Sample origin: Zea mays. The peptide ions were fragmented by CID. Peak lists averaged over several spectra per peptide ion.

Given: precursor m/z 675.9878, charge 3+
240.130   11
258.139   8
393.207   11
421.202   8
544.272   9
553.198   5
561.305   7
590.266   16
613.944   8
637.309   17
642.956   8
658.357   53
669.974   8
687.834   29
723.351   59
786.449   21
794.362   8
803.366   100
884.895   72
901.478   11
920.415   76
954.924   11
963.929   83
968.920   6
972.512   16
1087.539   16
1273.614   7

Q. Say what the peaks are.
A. 240.130: b3-H2O, 258.139: b3, 393.207: a4, 421.202: b4, 544.272: y9++, 561.305: y4, 590.266: y14+++, 613.944: y15+++, 637.309: y10++, 642.956: y16+++, 658.357: y5, 669.974: precursor-H2O+++, 687.834: y11++, 723.351: y12++, 786.449: y6, 794.362: y13-H2O++, 803.366: y13++, 884.895: y14++, 901.478: y7, 920.415: y15++, 954.924: y16-H2O++, 963.929: y16++, 972.512: y8, 1087.539: y9, 1273.614: y10

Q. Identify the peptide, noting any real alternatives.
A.
* VSAYC[Carbamidomethyl]ATWDADKPLSWR - 0.99